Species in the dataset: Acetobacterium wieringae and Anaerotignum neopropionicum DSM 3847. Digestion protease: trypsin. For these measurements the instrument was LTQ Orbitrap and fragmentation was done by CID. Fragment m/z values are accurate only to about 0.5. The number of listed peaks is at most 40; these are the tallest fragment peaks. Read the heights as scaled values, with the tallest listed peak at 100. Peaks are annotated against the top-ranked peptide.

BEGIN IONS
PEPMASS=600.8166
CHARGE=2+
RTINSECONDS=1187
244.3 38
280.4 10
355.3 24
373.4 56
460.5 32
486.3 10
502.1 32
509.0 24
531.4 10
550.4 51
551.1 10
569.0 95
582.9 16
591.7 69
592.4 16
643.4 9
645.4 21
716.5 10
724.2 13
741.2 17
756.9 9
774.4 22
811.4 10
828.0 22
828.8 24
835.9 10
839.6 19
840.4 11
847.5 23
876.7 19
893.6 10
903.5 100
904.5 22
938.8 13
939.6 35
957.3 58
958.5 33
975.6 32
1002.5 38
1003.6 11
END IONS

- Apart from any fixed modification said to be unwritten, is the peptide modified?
  Yes. To be listed: oxidation on M6.

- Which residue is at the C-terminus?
  K = lysine.

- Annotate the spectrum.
  y9: 903.5
p-H2O^2: 591.7
b10: 957.3
y3: 373.4
y11^2: 550.4
y10: 1002.5
y2: 244.3
b10 iso1: 958.5
y10^2: 502.1
b4: 355.3
y9 iso1: 904.5
y10 iso1: 1003.6
y4: 486.3

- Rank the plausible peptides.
  TPVGGM[+15.9949]GVLEPK
Match confidence: 0.90

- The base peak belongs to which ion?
  m/z 903.5: y9, the last 9 residues (GGMGVLEPK), charge 1+.